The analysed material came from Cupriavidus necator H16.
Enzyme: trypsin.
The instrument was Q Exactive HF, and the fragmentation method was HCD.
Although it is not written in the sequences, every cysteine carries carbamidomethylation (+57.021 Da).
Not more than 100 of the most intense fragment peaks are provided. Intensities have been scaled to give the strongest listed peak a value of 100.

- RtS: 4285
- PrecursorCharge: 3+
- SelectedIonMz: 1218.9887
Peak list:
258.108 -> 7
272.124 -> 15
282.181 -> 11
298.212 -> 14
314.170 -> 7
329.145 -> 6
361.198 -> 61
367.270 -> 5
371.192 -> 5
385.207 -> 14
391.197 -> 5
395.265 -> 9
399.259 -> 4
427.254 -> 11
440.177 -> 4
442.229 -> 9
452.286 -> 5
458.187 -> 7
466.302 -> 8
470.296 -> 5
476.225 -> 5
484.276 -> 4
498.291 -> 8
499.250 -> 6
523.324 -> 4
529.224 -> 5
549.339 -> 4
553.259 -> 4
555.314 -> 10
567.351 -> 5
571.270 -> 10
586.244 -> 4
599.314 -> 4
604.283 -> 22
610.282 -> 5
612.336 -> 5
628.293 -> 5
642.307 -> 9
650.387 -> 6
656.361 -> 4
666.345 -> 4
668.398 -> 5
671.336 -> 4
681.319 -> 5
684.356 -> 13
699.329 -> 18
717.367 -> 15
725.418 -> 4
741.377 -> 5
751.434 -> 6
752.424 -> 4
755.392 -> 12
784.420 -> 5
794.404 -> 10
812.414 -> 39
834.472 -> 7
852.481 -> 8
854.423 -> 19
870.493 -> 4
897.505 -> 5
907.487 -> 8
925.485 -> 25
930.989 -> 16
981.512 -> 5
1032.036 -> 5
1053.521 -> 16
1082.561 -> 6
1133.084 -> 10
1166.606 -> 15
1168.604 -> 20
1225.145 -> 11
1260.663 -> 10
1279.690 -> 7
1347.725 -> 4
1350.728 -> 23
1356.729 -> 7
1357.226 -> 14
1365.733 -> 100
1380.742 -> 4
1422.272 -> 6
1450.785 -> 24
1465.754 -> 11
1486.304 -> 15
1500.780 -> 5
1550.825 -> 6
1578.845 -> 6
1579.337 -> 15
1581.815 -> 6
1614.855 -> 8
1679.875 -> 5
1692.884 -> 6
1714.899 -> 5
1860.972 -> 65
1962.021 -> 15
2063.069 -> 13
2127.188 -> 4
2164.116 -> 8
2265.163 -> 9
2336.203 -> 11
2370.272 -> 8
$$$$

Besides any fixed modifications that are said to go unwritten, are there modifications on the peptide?
No reportable modification.

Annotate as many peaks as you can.
258.108: int EAG; 272.124: int AEA; 282.181: int PLA; 298.212: b3; 314.170: int IAE; 329.145: int AEAG; 361.198: y2; 371.192: int EAGL; 385.207: int IAEA; 395.265: int LPLA; 399.259: a4; 427.254: b4; 466.302: int PLAIA; 470.296: a5; 476.225: y3; 498.291: b5; 555.314: b6; 567.351: int PLAIAT; 604.283: y5; 656.361: a7; 666.345: b7-H2O; 684.356: b7; 717.367: y6; 755.392: b8; 784.420: a9; 794.404: b9-H2O; 812.414: b9; 854.423: y7; 907.487: b10-H2O; 930.989: y17 2+; 981.512: y18 2+; 1032.036: y19 2+; 1053.521: y9; 1082.561: y20 2+; 1133.084: y21 2+; 1166.606: y10; 1168.604: y22 2+; 1225.145: y23 2+; 1260.663: y24 2+; 1279.690: y11; 1350.728: y12; 1356.729: y26-H2O 2+; 1357.226: y26-NH3 2+; 1365.733: y26 2+; 1422.272: y27 2+; 1450.785: y28 2+; 1465.754: y13; 1486.304: y29 2+; 1550.825: y30 2+; 1578.845: y14; 1579.337: y31 2+; 1614.855: y32 2+; 1692.884: y15; 1714.899: y34 2+; 1860.972: y17; 1962.021: y18; 2063.069: y19; 2164.116: y20; 2265.163: y21; 2336.203: y22

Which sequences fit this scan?
LIAEAGEAGLPLAIATTTTPANLDALLQAHLGADWR, probability 99%

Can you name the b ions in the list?
b3, b4, b5, b6, b7, b8 and b9.